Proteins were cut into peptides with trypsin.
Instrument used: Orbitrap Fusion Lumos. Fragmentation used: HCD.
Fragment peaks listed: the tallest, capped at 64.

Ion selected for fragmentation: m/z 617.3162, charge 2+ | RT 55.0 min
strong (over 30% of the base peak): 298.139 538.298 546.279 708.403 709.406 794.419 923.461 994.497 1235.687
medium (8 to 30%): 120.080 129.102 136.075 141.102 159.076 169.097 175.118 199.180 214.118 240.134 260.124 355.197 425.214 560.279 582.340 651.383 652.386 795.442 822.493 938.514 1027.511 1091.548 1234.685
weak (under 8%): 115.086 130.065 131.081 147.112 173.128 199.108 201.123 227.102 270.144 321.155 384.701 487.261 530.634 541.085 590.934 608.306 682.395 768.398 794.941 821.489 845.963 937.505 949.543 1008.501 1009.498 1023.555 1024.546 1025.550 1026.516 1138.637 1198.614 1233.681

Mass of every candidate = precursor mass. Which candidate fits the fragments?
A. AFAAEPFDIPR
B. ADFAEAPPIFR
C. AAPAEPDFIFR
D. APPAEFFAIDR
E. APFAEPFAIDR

C. The matched b and y ions number 1 for A, 1 for B, 8 for C, 4 for D and 2 for E.

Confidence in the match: 99%
Labelled peaks: a2 (115.086); F immonium (120.080); y1 (175.118); b3 (240.134); int PAE (298.139); y9++ (546.279); y4 (582.340); precursor-H2O++ (608.306); y6 (794.419); y7 (923.461); y8 (994.497); y9 (1091.548)
Another precursor seems to contribute: TGTPEKPLSDLGLLSYR (3+), giving b2 (159.076); b3 (260.124); y3 (425.214); y4 (538.298); y5 (651.383); y6 (708.403); y7 (821.489); y11 (1233.681)